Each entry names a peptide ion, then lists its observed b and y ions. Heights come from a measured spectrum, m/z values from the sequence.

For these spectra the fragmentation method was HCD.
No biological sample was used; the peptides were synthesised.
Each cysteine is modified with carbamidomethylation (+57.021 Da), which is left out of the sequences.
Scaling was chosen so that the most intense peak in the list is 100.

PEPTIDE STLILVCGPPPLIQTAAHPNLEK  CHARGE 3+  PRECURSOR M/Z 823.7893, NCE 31
813.454 : 100 "y15++"
600.335 : 52 "y5"
764.928 : 49 "y14++"
302.171 : 44 "b3"
415.255 : 41 "b4"
841.965 : 28 "y16++"
921.980 : 28 "y17++"
1108.575 : 28 "y10"
1528.848 : 26 "y14"
1431.795 : 24 "y13"
528.339 : 18 "b5"
737.394 : 18 "y6"
147.113 : 15 "y1"
971.514 : 15 "y18++"
716.401 : 14 "y13++"
980.516 : 13 "y9"
1221.659 : 11 "y11"
808.431 : 10 "y7"
879.468 : 10 "y8"
189.087 : 8 "b2"
941.512 : 7 "b9"
1028.056 : 5 "y19++"
1084.598 : 5 "y20++"
1334.743 : 5 "y12"

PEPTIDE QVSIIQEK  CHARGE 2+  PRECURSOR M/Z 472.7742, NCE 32
717.414 : 100 "y6"
517.298 : 88 "y4"
404.214 : 26 "y3"
276.155 : 24 "y2"
630.382 : 15 "y5"
147.113 : 13 "y1"
228.134 : 9 "b2"
816.483 : 5 "y7"

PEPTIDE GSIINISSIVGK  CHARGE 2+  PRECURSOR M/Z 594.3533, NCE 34
817.478 : 100 "y8"
590.351 : 69 "y6"
930.562 : 49 "y9"
258.145 : 42 "b3"
204.134 : 39 "y2"
303.203 : 39 "y3"
703.435 : 39 "y7"
503.319 : 19 "y5"
416.287 : 10 "y4"
371.229 : 8 "b4"
147.113 : 7 "y1"
145.061 : 3 "b2"
485.272 : 3 "b5"
598.356 : 3 "b6"
465.785 : 2 "y9++"
1043.646 : 2 "y10"

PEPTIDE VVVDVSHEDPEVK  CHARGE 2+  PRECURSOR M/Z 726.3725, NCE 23
472.277 : 100 "y4"
980.468 : 70 "b9"
627.304 : 53 "y11++"
246.181 : 27 "y2"
199.144 : 22 "b2"
940.437 : 22 "y8"
413.239 : 18 "b4"
1206.564 : 16 "b11"
147.113 : 12 "y1"
1154.532 : 12 "y10"
1253.601 : 12 "y11"
676.838 : 11 "y12++"
577.770 : 10 "y10++"
853.405 : 10 "y7"
1305.632 : 9 "b12"
716.346 : 7 "y6"
512.308 : 6 "b5"
520.256 : 6 "y9++"
587.304 : 6 "y5"
865.441 : 6 "b8"
1039.505 : 6 "y9"
298.213 : 4 "b3"
603.786 : 4 "b11++"
736.399 : 4 "b7"
470.722 : 2 "y8++"
599.340 : 2 "b6"
653.320 : 2 "b12++"
375.224 : 1 "y3"

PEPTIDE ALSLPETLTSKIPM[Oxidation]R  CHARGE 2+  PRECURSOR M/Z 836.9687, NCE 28
644.850 : 100 "y11++"
1288.693 : 86 "y11"
272.160 : 54 "b3"
419.207 : 43 "y3"
744.908 : 24 "y13++"
701.392 : 21 "y12++"
848.466 : 19 "y7"
1254.730 : 17 "b12"
175.119 : 16 "y1"
185.128 : 14 "b2"
1062.598 : 11 "y9"
532.291 : 10 "y4"
747.418 : 8 "y6"
531.802 : 6 "y9++"
961.550 : 6 "y8"
385.245 : 5 "b4"
660.386 : 5 "y5"
1191.640 : 5 "y10"
1488.809 : 5 "y13"
482.297 : 3 "b5"
1013.551 : 3 "b10"
1141.646 : 3 "b11"
1401.777 : 2 "y12"

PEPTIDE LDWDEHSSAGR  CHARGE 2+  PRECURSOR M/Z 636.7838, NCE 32
522.728 : 100 "y9++"
477.242 : 75 "y5"
175.119 : 74 "y1"
614.300 : 74 "y6"
580.242 : 62 "y10++"
858.370 : 62 "y8"
743.343 : 44 "y7"
390.210 : 29 "y4"
303.178 : 28 "y3"
429.689 : 25 "y8++"
1044.449 : 21 "y9"
229.118 : 17 "b2"
307.654 : 16 "y6++"
372.175 : 16 "y7++"
530.225 : 11 "b4"
232.140 : 10 "y2"
796.326 : 10 "b6"
1159.476 : 10 "y10"
415.198 : 4 "b3"

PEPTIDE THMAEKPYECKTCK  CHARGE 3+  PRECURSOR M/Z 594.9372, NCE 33
239.114 : 100 "b2"
772.849 : 66 "y12++"
1085.475 : 52 "y8"
543.241 : 33 "y8++"
707.329 : 28 "y11++"
370.154 : 18 "b3"
988.423 : 14 "y7"
607.289 : 13 "y9++"
696.317 : 12 "y5"
825.359 : 12 "y6"
408.191 : 9 "y3"
147.113 : 8 "y1"
307.143 : 8 "y2"
570.234 : 8 "b5"
441.191 : 6 "b4"
536.286 : 6 "y4"
1087.488 : 6 "b9"
671.810 : 5 "y10++"

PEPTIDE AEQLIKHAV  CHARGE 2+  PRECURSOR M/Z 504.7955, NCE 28
329.146 : 100 "b3"
446.256 : 95 "b8++"
201.087 : 93 "b2"
680.445 : 91 "y6"
404.756 : 90 "y7++"
567.361 : 88 "y5"
326.182 : 80 "y3"
454.277 : 75 "y4"
410.737 : 63 "b7++"
808.504 : 54 "y7"
442.230 : 50 "b4"
469.277 : 45 "y8++"
189.123 : 41 "y2"
555.314 : 19 "b5"
820.468 : 10 "b7"
118.086 : 9 "y1"
891.505 : 7 "b8"
683.409 : 2 "b6"

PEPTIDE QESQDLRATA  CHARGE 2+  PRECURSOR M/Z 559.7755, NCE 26
861.442 : 100 "y8"
531.325 : 63 "y5"
646.352 : 60 "y6"
418.241 : 34 "y4"
258.108 : 32 "b2"
515.252 : 24 "b9++"
774.410 : 21 "y7"
191.103 : 16 "y2"
990.485 : 13 "y9"
345.140 : 12 "b3"
431.225 : 11 "y8++"
387.709 : 8 "y7++"
262.140 : 5 "y3"
928.448 : 5 "b8"
464.728 : 4 "b8++"

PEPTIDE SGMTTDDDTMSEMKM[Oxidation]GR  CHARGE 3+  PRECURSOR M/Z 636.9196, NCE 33
766.805 : 100 "y13++"
817.329 : 100 "y14++"
716.281 : 70 "y12++"
854.386 : 55 "y7"
658.768 : 38 "y11++"
638.311 : 29 "y5"
543.741 : 28 "y9++"
276.101 : 26 "b3"
379.176 : 26 "y3"
601.254 : 26 "y10++"
145.061 : 25 "b2"
985.426 : 24 "y8"
232.140 : 20 "y2"
507.271 : 19 "y4"
377.149 : 15 "b4"
1086.474 : 15 "y9"
493.217 : 14 "y8++"
175.119 : 10 "y1"
427.697 : 10 "y7++"
319.659 : 7 "y5++"
882.849 : 7 "y15++"
1431.555 : 7 "y12"
1201.501 : 6 "y10"
1316.528 : 5 "y11"
190.092 : 3 "y3++"

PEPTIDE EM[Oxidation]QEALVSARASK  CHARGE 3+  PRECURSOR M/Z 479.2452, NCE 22
580.325 : 100 "y11++"
451.775 : 47 "y9++"
516.296 : 43 "y10++"
416.256 : 23 "y8++"
359.714 : 20 "y7++"
310.180 : 18 "y6++"
619.352 : 10 "y6"
277.085 : 5 "b2"
653.843 : 3 "y12++"
718.308 : 3 "b6"
718.421 : 3 "y7"
605.224 : 2 "b5"

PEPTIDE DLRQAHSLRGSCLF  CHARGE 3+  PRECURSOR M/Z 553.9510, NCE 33
166.086 : 100 "y1"
691.341 : 92 "b12++"
747.883 : 30 "b13++"
361.191 : 13 "b6++"
584.315 : 12 "b5"
279.170 : 10 "y2"
611.326 : 10 "b11++"
939.472 : 9 "y8"
539.299 : 6 "b9++"
229.118 : 5 "b2"
404.707 : 5 "b7++"
739.356 : 4 "y6"
385.219 : 3 "b3"
513.278 : 3 "b4"
716.367 : 3 "y12++"
852.440 : 3 "y7"
538.769 : 2 "y9++"
721.374 : 2 "b6"
567.810 : 1 "b10++"

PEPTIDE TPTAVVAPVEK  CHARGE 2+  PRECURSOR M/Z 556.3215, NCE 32
472.277 : 100 "y4"
642.382 : 84 "y6"
741.451 : 63 "y7"
543.314 : 61 "y5"
812.488 : 58 "y8"
199.108 : 55 "b2"
913.535 : 51 "y9"
505.798 : 45 "y10++"
371.193 : 25 "b4"
276.155 : 19 "y2"
470.261 : 18 "b5"
147.113 : 14 "y1"
300.155 : 14 "b3"
640.366 : 11 "b7"
272.160 : 10 "y5++"
569.329 : 7 "b6"
371.229 : 4 "y7++"
375.224 : 3 "y3"
1010.588 : 3 "y10"
457.271 : 1 "y9++"
836.488 : 1 "b9"

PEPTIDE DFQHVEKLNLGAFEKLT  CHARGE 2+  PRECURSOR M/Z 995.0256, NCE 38
528.220 : 100 "b4"
627.289 : 58 "b5"
756.331 : 39 "b6"
361.245 : 25 "y3"
263.103 : 19 "b2"
391.161 : 18 "b3"
884.426 : 11 "b7"
997.510 : 10 "b8"
1111.553 : 10 "b9"
676.852 : 7 "b12++"
490.287 : 6 "y4"
1224.637 : 5 "b10"
556.280 : 4 "b9++"
1352.696 : 4 "b12"
233.150 : 3 "y2"
612.822 : 3 "b10++"
637.356 : 3 "y5"
708.393 : 3 "y6"
814.907 : 3 "b14++"
992.541 : 3 "y9"
1362.763 : 3 "y12"
765.414 : 2 "y7"
878.498 : 2 "y8"
935.497 : 2 "b16++"
1233.720 : 2 "y11"
1281.659 : 2 "b11"
937.512 : 1 "y16++"
1461.831 : 1 "y13"